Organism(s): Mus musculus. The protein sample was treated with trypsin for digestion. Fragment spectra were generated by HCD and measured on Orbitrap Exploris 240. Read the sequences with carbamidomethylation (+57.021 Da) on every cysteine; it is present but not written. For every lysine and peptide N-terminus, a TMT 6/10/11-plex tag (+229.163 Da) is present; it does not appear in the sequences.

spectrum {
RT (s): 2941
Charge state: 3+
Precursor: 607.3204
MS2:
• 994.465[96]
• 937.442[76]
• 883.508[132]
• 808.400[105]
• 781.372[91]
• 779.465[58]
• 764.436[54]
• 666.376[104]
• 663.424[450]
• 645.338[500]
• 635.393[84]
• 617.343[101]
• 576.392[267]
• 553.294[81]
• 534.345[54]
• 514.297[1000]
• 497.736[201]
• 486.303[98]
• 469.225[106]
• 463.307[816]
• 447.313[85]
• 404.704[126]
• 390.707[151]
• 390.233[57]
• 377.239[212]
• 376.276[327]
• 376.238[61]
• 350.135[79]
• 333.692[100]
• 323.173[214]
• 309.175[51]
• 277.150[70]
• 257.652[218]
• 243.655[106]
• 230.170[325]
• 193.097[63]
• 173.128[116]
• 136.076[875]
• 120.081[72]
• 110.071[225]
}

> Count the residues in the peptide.
Peptide length = 11 residues.

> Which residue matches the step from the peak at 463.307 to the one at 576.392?
Peak-to-peak difference 113.085; matches leucine or isoleucine (L/I), residue mass 113.084.

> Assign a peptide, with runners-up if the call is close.
FHMYEGYSLSK - confident, 99%

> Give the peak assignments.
{"514.297": "b2", "136.076": "imm(Y)", "463.307": "y2", "645.338": "b3", "663.424": "y4", "376.276": "y1", "230.170": "tag ion", "576.392": "y3", "110.071": "imm(H)", "257.652": "b2++", "323.173": "b3++", "377.239": "b1", "497.736": "b6++", "883.508": "y6", "404.704": "b4++", "469.225": "b5++", "808.400": "b4", "617.343": "a3", "486.303": "a2", "994.465": "b6", "350.135": "internal YEG", "937.442": "b5", "120.081": "imm(F)"}
Looks chimeric with: EHGLIFMETSAK [z=3] - y2 447.313, y3 534.345, b3 553.294, y4 635.393, b4 666.376, y5 764.436, b5 779.465